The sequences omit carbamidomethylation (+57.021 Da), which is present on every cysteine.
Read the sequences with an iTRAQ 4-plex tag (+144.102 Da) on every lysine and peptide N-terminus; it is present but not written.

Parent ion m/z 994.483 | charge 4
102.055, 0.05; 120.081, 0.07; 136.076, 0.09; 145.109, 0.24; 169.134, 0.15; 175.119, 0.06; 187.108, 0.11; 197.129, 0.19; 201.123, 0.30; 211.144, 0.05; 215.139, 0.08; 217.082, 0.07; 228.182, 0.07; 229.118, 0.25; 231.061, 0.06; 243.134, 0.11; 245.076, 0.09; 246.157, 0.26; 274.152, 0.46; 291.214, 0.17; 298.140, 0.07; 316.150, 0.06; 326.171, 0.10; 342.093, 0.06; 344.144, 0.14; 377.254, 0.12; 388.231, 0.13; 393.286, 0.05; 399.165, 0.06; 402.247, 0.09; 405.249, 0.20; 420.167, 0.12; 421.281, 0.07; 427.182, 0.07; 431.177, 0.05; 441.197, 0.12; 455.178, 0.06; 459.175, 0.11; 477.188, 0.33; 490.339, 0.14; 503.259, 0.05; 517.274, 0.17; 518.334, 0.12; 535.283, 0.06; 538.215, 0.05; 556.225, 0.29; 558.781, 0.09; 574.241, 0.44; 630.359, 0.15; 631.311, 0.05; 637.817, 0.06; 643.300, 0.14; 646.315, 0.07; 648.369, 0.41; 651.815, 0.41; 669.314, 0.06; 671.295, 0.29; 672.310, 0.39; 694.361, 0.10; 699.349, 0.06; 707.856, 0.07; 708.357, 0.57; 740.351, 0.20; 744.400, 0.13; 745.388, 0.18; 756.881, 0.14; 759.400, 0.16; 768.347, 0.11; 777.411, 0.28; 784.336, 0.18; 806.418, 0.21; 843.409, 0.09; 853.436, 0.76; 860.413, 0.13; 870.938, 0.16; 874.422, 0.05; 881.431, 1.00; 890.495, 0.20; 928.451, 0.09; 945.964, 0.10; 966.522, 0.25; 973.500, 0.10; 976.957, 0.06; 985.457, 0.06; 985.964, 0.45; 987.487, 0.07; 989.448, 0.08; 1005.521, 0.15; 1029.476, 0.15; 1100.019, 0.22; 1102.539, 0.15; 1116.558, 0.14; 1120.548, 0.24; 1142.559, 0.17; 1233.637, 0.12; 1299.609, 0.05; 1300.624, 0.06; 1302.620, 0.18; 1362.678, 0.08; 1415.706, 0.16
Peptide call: EPWDGKDGELPVEDDIDLSDVELDDLEKDEL (almost certain)
PTMs: only the fixed ones
Molecular formula: C164[13C]9H268N37[15N]3O66
Bond coverage: 18 of 30
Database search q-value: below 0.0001
Source protein: Protein disulfide-isomerase A6 (Pdia6, Q922R8)
Position in protein: 410-440
Measured neutral mass: 3973.903 Da
Fragment assignments: {"imm. E": 102.055, "tag ion": 145.109, "y2-H2O": 243.134, "a1": 246.157, "b1": 274.152, "internal-DLS-H2O": 298.140, "internal-DLS": 316.150, "internal-PVE": 326.171, "internal-VED": 344.144, "internal-PWD": 399.165, "internal-DLSD": 431.177, "internal-PVED": 441.197, "internal-VEDD": 459.175, "internal-EKD": 517.274, "internal-PVEDD": 556.225, "b7++": 558.781, "y4-H2O": 630.359, "b9-NH3++": 643.300, "internal-EKDE": 646.315, "y4": 648.369, "b9++": 651.815, "b4": 672.310, "b10-H2O++": 699.349, "b10++": 708.357, "b11++": 756.881, "y5-H2O": 759.400, "y5": 777.411, "b12++": 806.418, "internal-PWDGKD": 843.409, "b13++": 870.938, "y6": 890.495, "b14++": 928.451, "b15-H2O++": 976.957, "b15++": 985.964, "y7": 1005.521, "b17++": 1100.019, "y8-H2O": 1102.539, "b7": 1116.558, "y8": 1120.548, "y9": 1233.637, "b9": 1302.620, "y10": 1362.678, "b10": 1415.706}

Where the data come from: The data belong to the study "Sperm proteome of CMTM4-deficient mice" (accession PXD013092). organism=Mus musculus. Experimental condition: material: sperm; itraq mix: Cmtm4 knockout and wild type. The protein sample was treated with trypsin for digestion. MS/MS acquired on Q Exactive.